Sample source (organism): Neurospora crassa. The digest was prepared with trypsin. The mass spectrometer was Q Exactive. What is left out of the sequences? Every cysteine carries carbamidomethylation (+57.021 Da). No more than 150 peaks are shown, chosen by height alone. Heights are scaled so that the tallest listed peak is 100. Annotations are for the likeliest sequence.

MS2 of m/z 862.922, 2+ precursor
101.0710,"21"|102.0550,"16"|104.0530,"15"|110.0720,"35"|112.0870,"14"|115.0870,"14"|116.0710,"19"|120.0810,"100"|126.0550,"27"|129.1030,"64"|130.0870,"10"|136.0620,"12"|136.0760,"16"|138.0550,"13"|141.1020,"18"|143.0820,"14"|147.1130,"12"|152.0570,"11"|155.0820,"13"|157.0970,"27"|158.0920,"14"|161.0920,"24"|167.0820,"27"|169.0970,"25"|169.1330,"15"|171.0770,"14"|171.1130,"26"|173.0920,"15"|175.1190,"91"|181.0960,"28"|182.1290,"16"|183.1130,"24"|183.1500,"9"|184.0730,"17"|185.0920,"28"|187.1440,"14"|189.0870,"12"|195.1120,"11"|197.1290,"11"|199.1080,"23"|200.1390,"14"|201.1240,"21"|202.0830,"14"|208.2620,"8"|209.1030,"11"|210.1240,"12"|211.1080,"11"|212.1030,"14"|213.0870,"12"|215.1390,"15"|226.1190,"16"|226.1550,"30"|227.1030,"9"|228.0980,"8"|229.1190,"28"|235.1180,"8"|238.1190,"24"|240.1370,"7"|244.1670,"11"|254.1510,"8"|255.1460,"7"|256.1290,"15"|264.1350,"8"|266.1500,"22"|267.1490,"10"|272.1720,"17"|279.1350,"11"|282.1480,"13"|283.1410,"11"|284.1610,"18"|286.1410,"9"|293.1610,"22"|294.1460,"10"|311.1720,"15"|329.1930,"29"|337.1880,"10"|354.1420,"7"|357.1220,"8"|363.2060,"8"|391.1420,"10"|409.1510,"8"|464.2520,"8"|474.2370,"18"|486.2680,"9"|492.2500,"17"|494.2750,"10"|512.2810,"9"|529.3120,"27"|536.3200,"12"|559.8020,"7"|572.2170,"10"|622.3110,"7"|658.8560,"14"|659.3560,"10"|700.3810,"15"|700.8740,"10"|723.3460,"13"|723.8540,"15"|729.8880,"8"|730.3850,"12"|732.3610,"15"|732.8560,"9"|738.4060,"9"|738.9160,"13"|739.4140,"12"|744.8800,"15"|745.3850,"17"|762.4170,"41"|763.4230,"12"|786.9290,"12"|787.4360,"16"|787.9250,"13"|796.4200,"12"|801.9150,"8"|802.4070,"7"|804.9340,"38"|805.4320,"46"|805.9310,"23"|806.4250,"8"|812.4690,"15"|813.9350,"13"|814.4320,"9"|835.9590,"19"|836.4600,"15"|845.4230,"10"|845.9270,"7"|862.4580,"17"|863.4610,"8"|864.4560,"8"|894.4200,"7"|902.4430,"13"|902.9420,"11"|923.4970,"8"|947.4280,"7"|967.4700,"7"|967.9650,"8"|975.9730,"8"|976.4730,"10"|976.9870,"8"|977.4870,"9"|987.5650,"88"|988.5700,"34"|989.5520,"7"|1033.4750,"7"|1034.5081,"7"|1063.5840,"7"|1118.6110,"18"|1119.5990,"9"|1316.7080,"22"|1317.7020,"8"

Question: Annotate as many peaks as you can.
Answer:
175.1190 y(1) +R
536.3200 y(4) +FIT
762.4170 y(6) +PE
987.5650 y(8) +PK
1118.6110 y(9) +M
559.8020 y(9) 2+
1316.7080 y(11) +PT
658.8560 y(11) 2+
409.1510 b(3) +QVT(+79.97)
158.0920 y(1)-NH3
745.3850 y(6)-NH3
700.3810 y(12)-H3PO4 2+
210.1240 b(2)-H2O
211.1080 b(2)-NH3
311.1720 b(3)-H3PO4
391.1420 b(3)-H2O
101.0710 a(1)
200.1390 a(2)
813.9350 parent-H3PO4 2+
102.0550 imm E
104.0530 imm M
112.0870 imm R-NH3
120.0810 imm F
659.3560 y(11) 2+ 13C
763.4230 y(6) 13C
814.4320 parent-H3PO4 2+ 13C
988.5700 y(8) 13C
1317.7020 y(11) 13C

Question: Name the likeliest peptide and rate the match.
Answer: QVT(+79.97)PTMPKPEFITR
Posterior probability: 99%
Alternative assignments: -

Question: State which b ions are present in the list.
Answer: b3.

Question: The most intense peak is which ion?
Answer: It is imm F at m/z 120.0810: the immonium ion of phenylalanine.